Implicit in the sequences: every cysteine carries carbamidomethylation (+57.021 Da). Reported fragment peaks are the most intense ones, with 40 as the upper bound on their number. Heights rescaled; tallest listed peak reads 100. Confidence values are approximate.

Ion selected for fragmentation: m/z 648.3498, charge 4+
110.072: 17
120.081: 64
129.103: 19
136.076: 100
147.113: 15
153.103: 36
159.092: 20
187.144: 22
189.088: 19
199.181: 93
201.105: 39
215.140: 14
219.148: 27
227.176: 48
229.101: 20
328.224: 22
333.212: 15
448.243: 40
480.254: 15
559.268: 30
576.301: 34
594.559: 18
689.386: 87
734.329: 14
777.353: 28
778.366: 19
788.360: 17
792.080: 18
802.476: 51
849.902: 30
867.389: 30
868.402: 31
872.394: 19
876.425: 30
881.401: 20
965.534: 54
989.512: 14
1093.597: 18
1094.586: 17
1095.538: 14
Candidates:
- IITITGTQDQIQNAQYLLQN[Deamidated]SVK (confidence 90%)
Modifications: deamidation on N20
Theoretical neutral mass: 2589.3650 Da
Precursor mass error: +2.0 ppm
Cleavages seen: 10 of 22
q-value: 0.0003
Protein: Heterogeneous nuclear ribonucleoprotein K (Hnrnpk, P61979)
Taxon: Mus musculus
Peaks accounted for: y1-18 129.103 | Y immonium 136.076 | y1 147.113 | internal IT-28 187.144 | a2 199.181 | internal IT 215.140 | b2 227.176 | b3 328.224 | y3 333.212 | y4 448.243 | y5 576.301 | y6 689.386 | y7 802.476 | y8 965.534 | y9 1093.597

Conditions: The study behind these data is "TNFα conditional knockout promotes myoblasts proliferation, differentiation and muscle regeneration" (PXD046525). The biological source of the sample is Mus musculus. Experimental condition: material: primary myoblasts; genotype: floxed control (Tnf flox); time: 2 days differentiation; extract: nuclear protein fraction. Enzyme used for proteolysis: trypsin. Mass spectrometer Orbitrap Exploris 480, fragmentation HCD.